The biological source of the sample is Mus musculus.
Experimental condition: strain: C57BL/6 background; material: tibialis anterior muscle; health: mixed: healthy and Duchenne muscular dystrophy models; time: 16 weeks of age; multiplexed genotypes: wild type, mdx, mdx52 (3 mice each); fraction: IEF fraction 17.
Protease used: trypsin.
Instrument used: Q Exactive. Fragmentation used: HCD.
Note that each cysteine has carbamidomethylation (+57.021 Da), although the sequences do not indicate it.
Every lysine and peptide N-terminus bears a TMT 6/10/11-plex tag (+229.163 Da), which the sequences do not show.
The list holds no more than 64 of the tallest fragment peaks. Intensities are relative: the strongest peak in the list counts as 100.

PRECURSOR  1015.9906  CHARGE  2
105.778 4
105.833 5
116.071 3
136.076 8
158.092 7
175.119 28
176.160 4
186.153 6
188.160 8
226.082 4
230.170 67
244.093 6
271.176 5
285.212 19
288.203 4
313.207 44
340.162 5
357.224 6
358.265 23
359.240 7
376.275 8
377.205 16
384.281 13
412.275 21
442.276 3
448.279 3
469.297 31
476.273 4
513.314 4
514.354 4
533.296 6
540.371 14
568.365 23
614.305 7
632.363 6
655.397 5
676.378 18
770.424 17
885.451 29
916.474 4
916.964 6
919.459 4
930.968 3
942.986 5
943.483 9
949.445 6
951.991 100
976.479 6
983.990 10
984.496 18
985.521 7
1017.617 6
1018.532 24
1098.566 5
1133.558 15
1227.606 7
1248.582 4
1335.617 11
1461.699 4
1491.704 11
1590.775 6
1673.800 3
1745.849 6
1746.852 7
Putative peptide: M[Oxidation]VGVSDDVNEYAM[Oxidation]ALR, high, 90%
Molecular formula: C82[13C]4H140N21[15N]O30S2
Monoisotopic mass: 2029.9652 Da
Precursor mass error: +0.7 ppm
Explained intensity: 56%
From protein: E3 ubiquitin-protein ligase RNF123 (Rnf123, Q5XPI3)
Position in protein: 769-784
Measured neutral mass: 2029.967 Da
Order not fixed by the main ion series: S5-D7, V8-M13
Assigned peaks: 175.119: y1, 288.203: y2, 359.240: y3, 377.205: b1, 476.273: b2, 533.296: b3, 632.363: b4, 949.445: b7, 158.092: y1-NH3, 271.176: y2-NH3, 442.276: y4-CH4SO, 513.314: y5-CH4SO, 676.378: y6-CH4SO, 919.459: y8-CH4SO, 1018.532: y9-CH4SO, 1133.558: y10-CH4SO, 1248.582: y11-CH4SO, 1335.617: y12-CH4SO, 1491.704: y14-CH4SO, 1590.775: y15-CH4SO, 412.275: b2-CH4SO, 469.297: b3-CH4SO, 568.365: b4-CH4SO, 655.397: b5-CH4SO, 770.424: b6-CH4SO, 885.451: b7-CH4SO, 1098.566: b9-CH4SO, 1227.606: b10-CH4SO, 1461.699: b12-CH4SO, 448.279: a2, 983.990: precursor-CH4SO^2, 136.076: immonium Y, 230.170: tag ion, 984.496: precursor-CH4SO^2 iso1